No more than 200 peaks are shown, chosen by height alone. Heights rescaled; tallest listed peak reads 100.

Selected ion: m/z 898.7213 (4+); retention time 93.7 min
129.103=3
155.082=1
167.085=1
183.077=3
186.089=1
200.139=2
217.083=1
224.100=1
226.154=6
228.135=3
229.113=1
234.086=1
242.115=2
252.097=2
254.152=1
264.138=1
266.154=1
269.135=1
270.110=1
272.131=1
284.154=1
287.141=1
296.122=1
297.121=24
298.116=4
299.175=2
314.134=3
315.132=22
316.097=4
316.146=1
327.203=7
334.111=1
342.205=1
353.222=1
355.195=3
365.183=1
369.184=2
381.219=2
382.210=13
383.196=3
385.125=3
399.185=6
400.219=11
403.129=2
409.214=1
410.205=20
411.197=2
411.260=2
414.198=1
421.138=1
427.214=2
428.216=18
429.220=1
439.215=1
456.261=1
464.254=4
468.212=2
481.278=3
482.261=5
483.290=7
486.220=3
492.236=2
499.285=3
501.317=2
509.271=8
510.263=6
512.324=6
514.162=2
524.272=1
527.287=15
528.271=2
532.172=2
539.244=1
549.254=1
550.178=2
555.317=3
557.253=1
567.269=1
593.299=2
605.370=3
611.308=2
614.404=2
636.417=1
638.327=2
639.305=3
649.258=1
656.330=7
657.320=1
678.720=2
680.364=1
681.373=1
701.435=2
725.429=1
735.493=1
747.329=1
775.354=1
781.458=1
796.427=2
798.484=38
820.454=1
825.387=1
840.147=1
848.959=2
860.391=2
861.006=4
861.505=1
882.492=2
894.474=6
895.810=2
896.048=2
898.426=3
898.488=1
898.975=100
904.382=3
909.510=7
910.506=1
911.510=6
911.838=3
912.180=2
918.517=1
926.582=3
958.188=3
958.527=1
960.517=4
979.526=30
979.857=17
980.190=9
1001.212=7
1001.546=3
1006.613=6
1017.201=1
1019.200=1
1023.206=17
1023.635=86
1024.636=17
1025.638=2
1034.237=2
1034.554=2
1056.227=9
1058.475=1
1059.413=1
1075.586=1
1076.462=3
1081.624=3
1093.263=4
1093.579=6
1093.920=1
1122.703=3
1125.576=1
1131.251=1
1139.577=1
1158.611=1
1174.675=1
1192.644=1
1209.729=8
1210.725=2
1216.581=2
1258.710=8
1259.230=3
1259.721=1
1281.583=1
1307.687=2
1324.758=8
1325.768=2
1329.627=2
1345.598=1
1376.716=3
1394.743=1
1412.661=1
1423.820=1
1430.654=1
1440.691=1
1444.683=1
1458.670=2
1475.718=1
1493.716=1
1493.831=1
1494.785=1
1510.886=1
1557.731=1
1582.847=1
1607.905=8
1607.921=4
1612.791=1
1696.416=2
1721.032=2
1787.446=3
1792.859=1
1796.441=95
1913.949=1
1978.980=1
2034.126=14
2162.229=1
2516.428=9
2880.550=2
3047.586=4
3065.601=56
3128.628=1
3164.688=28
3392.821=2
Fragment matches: 501.32 -> y4 | 614.40 -> y5 +I | 701.44 -> y6 +S | 798.48 -> y7 +P | 926.58 -> y8 +K | 1023.64 -> y9 +P | 512.32 -> y9^2 | 1122.70 -> y10 +V | 1209.73 -> y11 +S | 605.37 -> y11^2 | 1324.76 -> y12 +D | 1423.82 -> y13 +V | 1510.89 -> y14 +S | 1607.91 -> y15 +P | 1721.03 -> y16 +L | 861.01 -> y16^2 | 918.52 -> y17^2 +D | 2034.13 -> y19 +PT | 678.72 -> y19^3 | 2162.23 -> y20 +K | 1081.62 -> y20^2 | 2516.43 -> y24 | 1258.71 -> y24^2 | 882.49 -> y25^3 +E | 911.51 -> y26^3 +S | 960.52 -> y27^3 +M[+15.9949] | 979.53 -> y28^3 +G | 3065.60 -> y29 +E | 3164.69 -> y30 +V | 1582.85 -> y30^2 | 1093.26 -> y31^3 +L | 1696.42 -> y32^2 +N | 315.13 -> b3 +EAN | 428.22 -> b4 +L | 527.29 -> b5 +V | 656.33 -> b6 +E | 860.39 -> b8 +GM[+15.9949] | 1076.46 -> b10 +SE | 1430.65 -> b14 | 781.46 -> y7-NH3 | 1006.61 -> y9-NH3 | 1493.83 -> y14-NH3 | 909.51 -> y17-H2O^2 | 3047.59 -> y29-H2O | 183.08 -> b2-H2O | 297.12 -> b3-H2O | 410.21 -> b4-H2O | 411.20 -> b4-NH3 | 509.27 -> b5-H2O | 510.26 -> b5-NH3 | 638.33 -> b6-H2O | 639.31 -> b6-NH3 | 1412.66 -> b14-H2O | 1125.58 -> b22-H2O^2 | 287.14 -> a3 | 400.22 -> a4 | 894.47 -> precursor-NH3^4 | 1796.44 -> precursor^2 | 186.09 -> internal-AN | 200.14 -> internal-NL-CO | 217.08 -> internal-SE | 228.14 -> internal-NL | 242.12 -> internal-PSG | 299.18 -> internal-ANL | 314.13 -> internal-SEP | 316.10 -> internal-EGM[+15.9949]-H2O | 327.20 -> internal-NLV | 334.11 -> internal-EGM[+15.9949] | 342.21 -> internal-LVE | 411.26 -> internal-PSII | 421.14 -> internal-EGM[+15.9949]S | 486.22 -> internal-PSVDS | 524.27 -> internal-PTDLP | 611.31 -> internal-PTDLPS | 429.22 -> b4 iso1 | 861.51 -> y16^2 iso1 | 911.84 -> y26^3 iso1 | 912.18 -> y26^3 iso2 | 979.86 -> y28^3 iso1 | 980.19 -> y28^3 iso2 | 1024.64 -> y9 iso1 | 1025.64 -> y9 iso2 | 1210.73 -> y11 iso1 | 1325.77 -> y12 iso1
Potential peptides:
1. EANLVEGM[+15.9949]SEPSGLKPTDLPSVDSVPKPSIIVNR - 0.99
Bond coverage: 25 of 33 | Measured neutral mass: 3590.856 Da

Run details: Source organism: Arabidopsis thaliana. The protein sample was treated with trypsin for digestion. The mass spectrometer was TripleTOF 5600.